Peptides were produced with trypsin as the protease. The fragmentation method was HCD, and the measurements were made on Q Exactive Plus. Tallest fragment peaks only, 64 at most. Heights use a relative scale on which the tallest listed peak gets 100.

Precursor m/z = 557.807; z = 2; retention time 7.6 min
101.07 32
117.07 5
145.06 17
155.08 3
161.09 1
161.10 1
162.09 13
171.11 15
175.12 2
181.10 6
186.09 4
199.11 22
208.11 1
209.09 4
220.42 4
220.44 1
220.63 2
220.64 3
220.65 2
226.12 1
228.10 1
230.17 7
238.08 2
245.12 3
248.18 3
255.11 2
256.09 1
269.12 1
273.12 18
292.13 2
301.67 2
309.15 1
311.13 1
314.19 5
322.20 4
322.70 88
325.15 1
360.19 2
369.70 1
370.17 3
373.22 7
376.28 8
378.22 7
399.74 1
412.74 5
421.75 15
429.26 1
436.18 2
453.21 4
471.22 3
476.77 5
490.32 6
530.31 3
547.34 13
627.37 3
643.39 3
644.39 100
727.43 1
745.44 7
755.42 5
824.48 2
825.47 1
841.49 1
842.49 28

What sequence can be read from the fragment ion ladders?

The precursor appears at m/z 557.807 with charge 2+; its neutral mass is 1113.599 Da.

The y-ion series, read from the C-terminus, with a start of 19.018 (water plus a proton):
y1 376.28: +357.26 = K(+229.16)
y2 490.32: +114.04 = N
y3 547.34: +57.02 = G
y4 644.39: +97.05 = P
y5 745.44: +101.05 = T
y6 842.49: +97.05 = P
What remains between the final y ion and the whole peptide (MH+)? 272.12 = residues left unassigned

Take a proton (1.007) as the start and read the b series from the N-terminus:
b2 145.06: +144.05 = tentatively G + S, order unknown
b3 273.12: +128.06 = Q
b4 370.17: +97.05 = P
b5 471.22: +101.05 = T

So far the sequence reads [144.05 Da]QPTPGNK[TMT6plex], with masses in place of the unread parts.

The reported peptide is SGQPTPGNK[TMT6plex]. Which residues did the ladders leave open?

The gap of 144.05 is SG, calculated 144.053.
Calculated mass 1113.598 Da; observed 1113.599 Da.

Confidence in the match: 99%
Peaks accounted for: Q immonium 101.07, a2 117.07, b2 145.06, internal PG 155.08, internal PT-CO 171.11, internal PT-H2O 181.10, internal GQ 186.09, internal PT 199.11, internal QP 226.12, whole tag 230.17, a3 245.12, b3-H2O 255.11, b3-NH3 256.09, internal PGN 269.12, b3 273.12, y4-NH3++ 314.19, y4++ 322.70, b4 370.17, y5++ 373.22, y1 376.28, y6-H2O++ 412.74, y6++ 421.75, b5-H2O 453.21, b5 471.22, y7-H2O++ 476.77, y2 490.32, y3-NH3 530.31, y3 547.34, y4-NH3 627.37, y4 644.39, y5-H2O 727.43, y5 745.44, y6-H2O 824.48, y6 842.49